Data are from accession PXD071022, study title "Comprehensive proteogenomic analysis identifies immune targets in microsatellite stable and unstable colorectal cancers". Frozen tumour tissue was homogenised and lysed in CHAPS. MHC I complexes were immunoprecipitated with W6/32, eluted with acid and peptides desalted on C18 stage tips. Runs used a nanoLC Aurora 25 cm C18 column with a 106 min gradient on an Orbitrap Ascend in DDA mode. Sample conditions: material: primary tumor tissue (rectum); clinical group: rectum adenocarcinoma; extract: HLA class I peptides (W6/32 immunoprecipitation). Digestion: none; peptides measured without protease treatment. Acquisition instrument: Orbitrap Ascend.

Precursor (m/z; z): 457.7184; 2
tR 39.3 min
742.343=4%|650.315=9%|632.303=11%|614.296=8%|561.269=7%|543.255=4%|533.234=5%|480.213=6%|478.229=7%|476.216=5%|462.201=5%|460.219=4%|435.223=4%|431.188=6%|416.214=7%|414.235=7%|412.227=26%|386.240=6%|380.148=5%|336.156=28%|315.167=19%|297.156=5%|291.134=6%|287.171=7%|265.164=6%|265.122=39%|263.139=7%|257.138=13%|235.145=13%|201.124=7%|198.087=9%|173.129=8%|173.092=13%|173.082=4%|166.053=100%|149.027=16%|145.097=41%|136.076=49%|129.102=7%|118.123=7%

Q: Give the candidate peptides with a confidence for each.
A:
- TAYVGSAVM(ox) (0.99)

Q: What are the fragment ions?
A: 136.08 immonium Y, 145.10 a(2), 166.05 y(1), 173.09 b(2), 201.12 y(2)-CH4SO, 235.15 YV-CO internal, 263.14 YV internal, 265.12 y(2), 315.17 VGSA internal, 336.16 b(3), 416.21 y(5)-CH4SO, 435.22 b(4), 462.20 y(5)-H2O, 480.21 y(5), 561.27 b(6)-H2O, 632.30 b(7)-H2O, 650.32 b(7), 742.34 y(7)

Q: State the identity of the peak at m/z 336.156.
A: The peak at m/z 336.156 is b(3): the first 3 residues (TAY), charge 1+.

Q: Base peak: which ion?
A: The ion at m/z 166.053 is y(1), corresponding to the last residue (M), charge 1+.

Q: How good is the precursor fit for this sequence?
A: The calculated m/z comes out at 457.7180, for an error of +0.8 ppm.

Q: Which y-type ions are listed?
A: y1, y2, y5 and y7.